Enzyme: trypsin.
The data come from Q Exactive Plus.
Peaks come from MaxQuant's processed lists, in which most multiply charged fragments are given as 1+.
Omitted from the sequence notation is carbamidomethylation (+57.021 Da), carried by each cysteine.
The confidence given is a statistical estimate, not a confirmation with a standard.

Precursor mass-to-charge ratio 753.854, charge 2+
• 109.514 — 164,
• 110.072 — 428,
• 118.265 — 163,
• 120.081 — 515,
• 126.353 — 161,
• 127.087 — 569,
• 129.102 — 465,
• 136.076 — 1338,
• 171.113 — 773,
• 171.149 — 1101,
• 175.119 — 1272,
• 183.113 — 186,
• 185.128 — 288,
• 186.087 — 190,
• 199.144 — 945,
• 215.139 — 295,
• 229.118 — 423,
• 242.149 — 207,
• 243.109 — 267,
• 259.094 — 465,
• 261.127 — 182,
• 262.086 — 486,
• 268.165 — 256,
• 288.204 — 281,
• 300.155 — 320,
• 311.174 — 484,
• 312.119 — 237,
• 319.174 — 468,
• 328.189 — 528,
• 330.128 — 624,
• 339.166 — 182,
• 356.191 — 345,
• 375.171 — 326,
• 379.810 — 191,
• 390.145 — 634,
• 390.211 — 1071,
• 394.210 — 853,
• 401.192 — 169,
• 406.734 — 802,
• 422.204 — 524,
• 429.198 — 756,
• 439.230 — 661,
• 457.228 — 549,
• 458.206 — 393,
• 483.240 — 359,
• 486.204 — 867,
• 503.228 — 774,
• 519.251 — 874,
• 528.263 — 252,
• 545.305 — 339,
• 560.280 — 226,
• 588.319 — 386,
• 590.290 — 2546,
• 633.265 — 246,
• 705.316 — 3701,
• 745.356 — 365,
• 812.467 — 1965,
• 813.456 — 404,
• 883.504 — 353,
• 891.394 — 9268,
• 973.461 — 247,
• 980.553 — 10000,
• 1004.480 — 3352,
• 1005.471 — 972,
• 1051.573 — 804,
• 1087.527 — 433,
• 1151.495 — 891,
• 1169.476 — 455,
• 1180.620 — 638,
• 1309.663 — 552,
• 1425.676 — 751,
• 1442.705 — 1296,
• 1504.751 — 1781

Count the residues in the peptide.
14 amino acid residues.

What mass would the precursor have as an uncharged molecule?
Neutral mass = 2 × (m/z − 1.00728) = 1505.693 Da.

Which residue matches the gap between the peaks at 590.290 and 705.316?
The residue mass of aspartate (D) is 115.027, which matches the gap of 115.026.

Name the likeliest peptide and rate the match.
IGANM(+15.99)IWDAEASGR
Reliability: 99%

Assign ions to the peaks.
b2 at 171.113, y1 at 175.119, b3 at 242.149, GAN internal at 243.109, y3 at 319.174, b4-17 at 339.166, b4 at 356.191, NM(+15.99)I internal at 375.171, GANM(+15.99) internal at 390.145, y4 at 390.211, b5-64 at 439.230, b5-17 at 486.204, b5 at 503.228, y5 at 519.251, y6 at 590.290, y7 at 705.316, y8 at 891.394, y9 at 1004.480

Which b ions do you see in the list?
b2, b3, b4 and b5.

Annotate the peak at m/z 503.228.
Assignment for m/z 503.228: b5, i.e. the first 5 residues (IGANM), charge 1+.